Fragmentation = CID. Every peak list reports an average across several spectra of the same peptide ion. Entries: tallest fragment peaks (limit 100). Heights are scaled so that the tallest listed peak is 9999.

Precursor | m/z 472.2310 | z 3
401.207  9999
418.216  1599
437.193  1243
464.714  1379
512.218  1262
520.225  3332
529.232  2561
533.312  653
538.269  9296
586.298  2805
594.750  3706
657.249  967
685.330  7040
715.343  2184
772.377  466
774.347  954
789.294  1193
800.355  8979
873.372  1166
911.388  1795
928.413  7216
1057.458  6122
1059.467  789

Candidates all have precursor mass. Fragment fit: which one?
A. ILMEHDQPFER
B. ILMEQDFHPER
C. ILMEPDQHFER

Option B: ILMEQDFHPER.

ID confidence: confident
Peak identities:
- y3, 401.207
- y4, 538.269
- y5, 685.330
- y6, 800.355
- y7, 928.413
- y7++, 464.714
- y8, 1057.458
- y8++, 529.232
- y9++, 594.750
- y7-NH3, 911.388
- y8-H2O++, 520.225